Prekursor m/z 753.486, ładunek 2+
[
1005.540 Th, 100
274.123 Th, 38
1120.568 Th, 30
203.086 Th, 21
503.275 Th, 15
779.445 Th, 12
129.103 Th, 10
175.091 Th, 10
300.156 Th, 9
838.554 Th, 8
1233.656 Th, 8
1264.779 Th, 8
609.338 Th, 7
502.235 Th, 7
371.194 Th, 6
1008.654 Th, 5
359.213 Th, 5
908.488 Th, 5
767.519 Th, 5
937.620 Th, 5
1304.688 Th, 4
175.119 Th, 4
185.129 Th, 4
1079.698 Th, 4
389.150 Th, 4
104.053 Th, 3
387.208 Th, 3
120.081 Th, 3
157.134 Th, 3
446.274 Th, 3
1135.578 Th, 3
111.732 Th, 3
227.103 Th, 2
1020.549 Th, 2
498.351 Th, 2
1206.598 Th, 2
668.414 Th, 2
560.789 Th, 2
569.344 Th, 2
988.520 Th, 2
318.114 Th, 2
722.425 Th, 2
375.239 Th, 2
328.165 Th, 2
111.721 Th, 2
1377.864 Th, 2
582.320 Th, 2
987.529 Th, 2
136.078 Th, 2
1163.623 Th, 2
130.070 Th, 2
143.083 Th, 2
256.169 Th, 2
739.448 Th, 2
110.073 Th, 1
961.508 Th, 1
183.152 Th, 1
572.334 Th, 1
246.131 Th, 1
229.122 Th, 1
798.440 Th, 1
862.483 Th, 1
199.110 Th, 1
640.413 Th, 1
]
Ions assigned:
m/z 175.119: y1 +R
m/z 767.519: y7
m/z 838.554: y8 +A
m/z 937.620: y9 +V
m/z 1008.654: y10 +A
m/z 1079.698: y11 +A
m/z 1264.779: y14 +GGA
m/z 1377.864: y15 +I
m/z 569.344: b7
m/z 668.414: b8 +V
m/z 739.448: b9 +A
m/z 722.425: b9-NH3
m/z 779.445: b10-NH3
m/z 640.413: a8
Assignment: KIGGAAAVAGVIPLLR - good, 90%
Modifications: none; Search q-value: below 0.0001; Protein match: PBS lyase HEAT domain protein repeat-containing protein (DVU_2077, Q72AC0); Taxon: Nitratidesulfovibrio vulgaris; Precursor neutral mass: 1504.957 Da; Residues whose order the peaks leave open: G3-A5, G10-L15
Likely co-fragmented peptide: MAALDPEGLYATVR, charge 2, m/z 753.89; its peaks: b2 203.086, b3 274.123, y3 375.239, b4 387.208, y4 446.274, b5 502.235, y5 609.338, y8 908.488, y9 1005.540, y10 1120.568, y11 1233.656, y12 1304.688

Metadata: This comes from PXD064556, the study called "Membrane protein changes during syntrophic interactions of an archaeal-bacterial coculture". The study's record names Nitratidesulfovibrio vulgaris str. Hildenborough and Methanococcus maripaludis S2. Sample conditions: material: whole cells; medium: CCMA medium, anaerobic, 37 °C; time: stationary phase. Protein cleavage by trypsin. Peptides were fragmented with HCD and the spectra were recorded on Orbitrap Exploris 480.